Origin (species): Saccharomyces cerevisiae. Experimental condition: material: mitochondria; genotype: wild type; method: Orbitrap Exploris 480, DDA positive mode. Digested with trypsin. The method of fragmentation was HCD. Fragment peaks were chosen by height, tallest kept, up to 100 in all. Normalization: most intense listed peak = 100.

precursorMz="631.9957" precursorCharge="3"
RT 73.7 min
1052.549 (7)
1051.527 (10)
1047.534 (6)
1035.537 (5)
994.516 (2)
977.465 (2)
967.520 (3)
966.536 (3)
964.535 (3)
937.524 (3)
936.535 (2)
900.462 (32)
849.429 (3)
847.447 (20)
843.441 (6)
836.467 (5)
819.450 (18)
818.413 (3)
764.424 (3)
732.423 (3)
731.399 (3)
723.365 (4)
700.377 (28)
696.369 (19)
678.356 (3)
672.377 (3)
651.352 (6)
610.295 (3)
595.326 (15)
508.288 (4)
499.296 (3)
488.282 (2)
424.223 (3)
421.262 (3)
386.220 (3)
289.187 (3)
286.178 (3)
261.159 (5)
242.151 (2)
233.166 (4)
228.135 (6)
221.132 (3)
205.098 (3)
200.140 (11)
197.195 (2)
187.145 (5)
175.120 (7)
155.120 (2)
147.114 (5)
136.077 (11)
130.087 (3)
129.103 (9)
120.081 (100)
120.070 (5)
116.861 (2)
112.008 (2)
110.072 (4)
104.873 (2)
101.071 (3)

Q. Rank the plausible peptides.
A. RQTISNFFGFTSSFVR
How sure: 0.99

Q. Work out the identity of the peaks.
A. 120.081 imm. F; 900.462 y8; 700.377 b6; 847.447 b7; 696.369 y6; 819.450 a7; 595.326 y5; 1051.527 b9; 175.120 y1; 1047.534 y9; 843.441 y7; 508.288 y4; 672.377 a6; 678.356 y6-18; 499.296 b4; 101.071 imm. Q; 421.262 y3; 205.098 int. FG; 386.220 b3; 424.223 b7^2; 994.516 b8

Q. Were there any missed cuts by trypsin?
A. 1 found, after R1.

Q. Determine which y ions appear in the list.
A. y1, y3, y4, y5, y6, y7, y8 and y9.

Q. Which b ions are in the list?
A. b3, b4, b6, b7, b8 and b9.